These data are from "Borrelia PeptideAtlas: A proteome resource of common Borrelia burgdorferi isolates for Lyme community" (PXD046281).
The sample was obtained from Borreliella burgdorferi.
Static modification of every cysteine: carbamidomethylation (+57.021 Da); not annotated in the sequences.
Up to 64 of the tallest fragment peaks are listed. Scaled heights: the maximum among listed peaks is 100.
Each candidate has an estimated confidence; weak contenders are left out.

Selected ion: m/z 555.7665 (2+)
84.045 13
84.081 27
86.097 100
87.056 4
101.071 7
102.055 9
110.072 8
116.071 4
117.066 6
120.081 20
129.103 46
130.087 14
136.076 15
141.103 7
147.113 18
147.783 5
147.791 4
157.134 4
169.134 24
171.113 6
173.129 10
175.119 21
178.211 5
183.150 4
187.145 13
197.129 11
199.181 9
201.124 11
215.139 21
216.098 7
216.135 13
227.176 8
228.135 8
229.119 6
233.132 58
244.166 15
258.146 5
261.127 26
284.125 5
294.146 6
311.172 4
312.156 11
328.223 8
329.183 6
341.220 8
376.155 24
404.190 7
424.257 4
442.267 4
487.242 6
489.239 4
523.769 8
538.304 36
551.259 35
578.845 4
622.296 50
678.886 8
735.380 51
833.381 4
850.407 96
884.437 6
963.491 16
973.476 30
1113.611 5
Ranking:
#1 M[Oxidation]LDLAFNDR - 0.99
Chemical formula: C47H75N13O16S; Theoretical neutral mass: 1109.5175 Da; Error: +0.8 ppm; Explained intensity: 54%; Bond coverage: 7 of 8; Measured neutral mass: 1109.518 Da
Marked peaks: L/I immonium at 86.097 | y7 at 850.407 | a2 at 233.132 | y6 at 735.380 | y5 at 622.296 | y4 at 551.259 | b2 at 261.127 | b3 at 376.155 | y1 at 175.119 | F immonium at 120.081 | y8 at 963.491 | b2-CH4SO at 197.129 | LD-CO internal at 201.124 | b3-CH4SO at 312.156 | prec-CH4SO++ at 523.769 | y3 at 404.190 | LD internal at 229.119 | y7-NH3 at 833.381 | b4 at 489.239 | N immonium at 87.056